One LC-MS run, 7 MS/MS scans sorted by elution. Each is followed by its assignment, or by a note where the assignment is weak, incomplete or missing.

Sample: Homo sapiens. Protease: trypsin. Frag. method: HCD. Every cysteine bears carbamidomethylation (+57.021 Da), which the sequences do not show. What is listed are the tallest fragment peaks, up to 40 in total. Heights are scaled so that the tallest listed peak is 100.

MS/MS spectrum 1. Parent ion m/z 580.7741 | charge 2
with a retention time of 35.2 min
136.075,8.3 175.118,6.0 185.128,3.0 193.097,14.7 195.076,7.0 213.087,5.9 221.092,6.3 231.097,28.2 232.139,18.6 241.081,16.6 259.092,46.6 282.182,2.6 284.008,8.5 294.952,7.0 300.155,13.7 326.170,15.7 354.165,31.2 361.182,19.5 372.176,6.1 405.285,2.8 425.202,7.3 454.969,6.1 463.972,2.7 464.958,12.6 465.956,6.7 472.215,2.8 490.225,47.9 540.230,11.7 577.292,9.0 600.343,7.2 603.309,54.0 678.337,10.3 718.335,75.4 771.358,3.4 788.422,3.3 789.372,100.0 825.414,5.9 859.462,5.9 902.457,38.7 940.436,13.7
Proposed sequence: Q(deam)EIADIEEGR (confidence 99%)
Bond coverage: 8 of 9
Ions assigned: y1 (175.118) | y2 (232.139) | y3 (361.182) | y4 (490.225) | y5 (603.309) | y6 (718.335) | y7 (789.372) | y8 (902.457) | b2 (259.092) | b3 (372.176) | y4-H2O (472.215) | y7-H2O (771.358) | b2-H2O (241.081) | b3-H2O (354.165) | b4-H2O (425.202) | b5-H2O (540.230) | a2 (231.097) | int(IA) (185.128) | int(IAD) (300.155)

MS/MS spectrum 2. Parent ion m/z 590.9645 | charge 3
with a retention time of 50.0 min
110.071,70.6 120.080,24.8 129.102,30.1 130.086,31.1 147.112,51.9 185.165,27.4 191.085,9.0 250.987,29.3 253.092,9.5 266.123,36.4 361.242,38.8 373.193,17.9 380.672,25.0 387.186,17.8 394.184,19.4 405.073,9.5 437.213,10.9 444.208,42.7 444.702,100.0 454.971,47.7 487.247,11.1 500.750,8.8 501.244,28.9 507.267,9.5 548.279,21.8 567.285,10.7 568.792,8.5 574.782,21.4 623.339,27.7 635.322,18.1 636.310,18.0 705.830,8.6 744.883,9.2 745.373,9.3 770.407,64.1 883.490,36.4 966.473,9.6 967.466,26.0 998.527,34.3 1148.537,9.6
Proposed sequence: AGHQLQ(deam)HDLFFDTLK (confidence 99%)
Bond coverage: 12 of 14
Ions assigned: y1 (147.112) | y3 (361.242) | y5 (623.339) | y6 (770.407) | y7 (883.490) | y8 (998.527) | y13+++ (548.279) | y14+++ (567.285) | b3 (266.123) | b4 (394.184) | b5 (507.267) | b6 (636.310) | b7++ (387.186) | b8++ (444.702) | b9++ (501.244) | b10 (1148.537) | b10++ (574.782) | b12++ (705.830) | y1-H2O (129.102) | y1-NH3 (130.086) | int(HD) (253.092) | Imm-H (110.071) | Imm-F (120.080)

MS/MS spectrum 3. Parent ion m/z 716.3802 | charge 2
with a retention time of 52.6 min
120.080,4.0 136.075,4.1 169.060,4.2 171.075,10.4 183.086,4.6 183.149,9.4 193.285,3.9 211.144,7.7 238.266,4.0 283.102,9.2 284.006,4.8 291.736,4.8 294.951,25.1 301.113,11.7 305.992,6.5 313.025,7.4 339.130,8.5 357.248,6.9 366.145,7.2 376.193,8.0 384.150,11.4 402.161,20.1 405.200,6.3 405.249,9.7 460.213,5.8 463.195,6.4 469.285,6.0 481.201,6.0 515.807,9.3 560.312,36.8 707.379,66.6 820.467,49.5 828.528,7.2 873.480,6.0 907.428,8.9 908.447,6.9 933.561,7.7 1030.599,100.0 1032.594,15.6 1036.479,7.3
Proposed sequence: EGNTPLLFAINSR (confidence 99%)
Bond coverage: 7 of 12
Ions assigned: y3 (376.193) | y5 (560.312) | y6 (707.379) | y7 (820.467) | y8 (933.561) | y9 (1030.599) | y9++ (515.807) | b3 (301.113) | b4 (402.161) | b2-H2O (169.060) | b3-H2O (283.102) | b4-H2O (384.150) | b5-H2O (481.201) | int(PL-CO) (183.149) | int(PL) (211.144) | Imm-F (120.080)

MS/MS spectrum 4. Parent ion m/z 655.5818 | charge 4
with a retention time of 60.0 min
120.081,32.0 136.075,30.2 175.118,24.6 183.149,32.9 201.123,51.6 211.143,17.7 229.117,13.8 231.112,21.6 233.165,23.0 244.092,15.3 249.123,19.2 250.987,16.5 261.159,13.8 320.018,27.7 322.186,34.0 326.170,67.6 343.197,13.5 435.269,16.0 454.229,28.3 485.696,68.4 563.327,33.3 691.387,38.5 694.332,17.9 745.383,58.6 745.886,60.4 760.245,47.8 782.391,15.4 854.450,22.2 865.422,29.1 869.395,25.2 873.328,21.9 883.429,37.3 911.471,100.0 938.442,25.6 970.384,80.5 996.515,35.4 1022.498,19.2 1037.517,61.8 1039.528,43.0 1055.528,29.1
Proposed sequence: EFANIHPFVPLDQAQGYQQLFR selected as M+1 (confidence 90%)
Bond coverage: 9 of 21
Ions assigned: y1 (175.118) | y2 (322.186) | y3 (435.269) | y4 (563.327) | y5 (691.387) | y6 (854.450) | y7 (911.471) | y8 (1039.528) | y13++ (782.391) | b9 (1055.528) | y8-NH3 (1022.498) | b6-H2O (694.332) | b8-H2O (938.442) | b9-H2O (1037.517) | a2 (249.123) | int(PL-CO) (183.149) | int(LD-CO) (201.123) | int(PL) (211.143) | int(LD) (229.117) | int(LF-CO) (233.165) | int(DQ) (244.092) | int(LF) (261.159) | int(PLD) (326.170) | int(PLDQ) (454.229) | Imm-F (120.081) | Imm-Y (136.075)

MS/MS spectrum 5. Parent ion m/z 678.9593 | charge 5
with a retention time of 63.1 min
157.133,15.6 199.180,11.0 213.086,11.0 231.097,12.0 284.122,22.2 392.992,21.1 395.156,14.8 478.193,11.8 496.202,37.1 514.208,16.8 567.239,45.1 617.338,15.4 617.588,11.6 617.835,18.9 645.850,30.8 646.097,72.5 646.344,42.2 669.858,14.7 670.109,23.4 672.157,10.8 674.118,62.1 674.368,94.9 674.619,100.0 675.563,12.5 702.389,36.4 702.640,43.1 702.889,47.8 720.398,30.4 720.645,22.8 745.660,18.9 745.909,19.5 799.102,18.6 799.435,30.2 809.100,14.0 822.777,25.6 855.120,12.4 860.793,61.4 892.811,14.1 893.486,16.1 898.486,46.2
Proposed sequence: (pyro)-QATETAILNANYMAKRLETHYRILFRGAR (confidence 60%); something else (confidence 40%)
Ions assigned: y19+++ (799.102) | y20+++ (822.777) | y21+++ (860.793) | y22+++ (898.486) | b3 (284.122) | b5 (514.208) | b4-H2O (395.156) | b5-H2O (496.202) | b6-H2O (567.239) | y19+++ iso1 (799.435)

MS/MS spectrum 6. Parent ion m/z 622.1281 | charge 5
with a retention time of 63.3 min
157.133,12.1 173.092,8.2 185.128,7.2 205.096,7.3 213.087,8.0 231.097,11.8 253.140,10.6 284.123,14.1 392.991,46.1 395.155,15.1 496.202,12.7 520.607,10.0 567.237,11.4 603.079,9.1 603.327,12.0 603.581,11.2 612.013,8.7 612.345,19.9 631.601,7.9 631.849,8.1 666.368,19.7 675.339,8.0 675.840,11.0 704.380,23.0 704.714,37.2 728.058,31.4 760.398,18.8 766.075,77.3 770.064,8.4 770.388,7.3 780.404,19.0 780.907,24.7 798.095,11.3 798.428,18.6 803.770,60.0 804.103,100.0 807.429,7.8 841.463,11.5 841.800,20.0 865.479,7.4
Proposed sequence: (pyro)-QATETAILNANYMAKRLETHYRILFR (confidence 90%)
Bond coverage: 8 of 25
Ions assigned: y14+++ (612.013) | y15+++ (666.368) | y16+++ (704.380) | y17+++ (728.058) | y18+++ (766.075) | y19+++ (803.770) | y20+++ (841.463) | b3 (284.123) | b4-H2O (395.155) | b5-H2O (496.202) | b6-H2O (567.237) | y16+++ iso1 (704.714) | y19+++ iso1 (804.103) | y20+++ iso1 (841.800)

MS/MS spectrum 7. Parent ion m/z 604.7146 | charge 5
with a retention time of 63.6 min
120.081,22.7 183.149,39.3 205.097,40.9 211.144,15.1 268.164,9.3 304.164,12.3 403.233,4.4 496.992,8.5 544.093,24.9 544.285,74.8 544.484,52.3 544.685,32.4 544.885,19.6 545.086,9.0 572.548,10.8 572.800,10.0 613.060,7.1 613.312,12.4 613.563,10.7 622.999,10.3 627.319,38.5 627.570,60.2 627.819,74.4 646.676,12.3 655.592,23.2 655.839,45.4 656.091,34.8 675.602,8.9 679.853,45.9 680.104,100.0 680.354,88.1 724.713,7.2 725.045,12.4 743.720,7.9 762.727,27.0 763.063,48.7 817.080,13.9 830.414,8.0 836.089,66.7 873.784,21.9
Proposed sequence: FGVPLGYGGPHAAFFAVRESLVRMMPGR (confidence 90%)
Bond coverage: 10 of 27
Ions assigned: y16+++ (622.999) | y17+++ (646.676) | y19+++ (724.713) | y20+++ (743.720) | y21+++ (762.727) | y22+++ (817.080) | y23+++ (836.089) | y24+++ (873.784) | b2 (205.097) | b3 (304.164) | b9-H2O (830.414) | int(PLG) (268.164) | Imm-F (120.081) | y19+++ iso1 (725.045) | y21+++ iso1 (763.063)